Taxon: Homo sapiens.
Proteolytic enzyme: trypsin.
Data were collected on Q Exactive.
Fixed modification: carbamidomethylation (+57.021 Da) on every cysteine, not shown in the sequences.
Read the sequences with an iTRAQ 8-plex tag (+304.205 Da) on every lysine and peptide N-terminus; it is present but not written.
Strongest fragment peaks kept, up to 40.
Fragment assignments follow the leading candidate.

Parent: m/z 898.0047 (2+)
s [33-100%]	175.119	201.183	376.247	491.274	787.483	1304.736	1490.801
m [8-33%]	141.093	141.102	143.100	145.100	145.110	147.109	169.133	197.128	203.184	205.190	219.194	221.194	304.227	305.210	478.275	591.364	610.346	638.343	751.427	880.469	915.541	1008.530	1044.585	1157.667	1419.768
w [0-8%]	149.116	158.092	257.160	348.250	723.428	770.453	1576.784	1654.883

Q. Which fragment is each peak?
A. 491.274 (b2), 376.247 (b1), 1304.736 (y11), 787.483 (y7), 175.119 (y1), 638.343 (b3), 915.541 (y8), 1008.530 (b6), 880.469 (b5), 1419.768 (y12), 1044.585 (y9), 1157.667 (y10), 751.427 (b4), 169.133 (internal-PV-CO), 478.275 (y4), 197.128 (internal-PV), 610.346 (a3), 305.210 (whole tag), 591.364 (y5), 348.250 (a1), 158.092 (y1-NH3), 770.453 (y7-NH3), 257.160 (y2-NH3)

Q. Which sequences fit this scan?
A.
1. ADFLEQPVLGFVR (prob. 0.99)

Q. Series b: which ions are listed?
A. b1, b2, b3, b4, b5 and b6.

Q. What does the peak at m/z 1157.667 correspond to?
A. Peak m/z 1157.667 -> y10: the last 10 residues (LEQPVLGFVR), charge 1+.

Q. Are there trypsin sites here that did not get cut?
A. Zero.

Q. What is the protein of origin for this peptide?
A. Band 3 anion transport protein (SLC4A1, P02730), residues 234 to 246.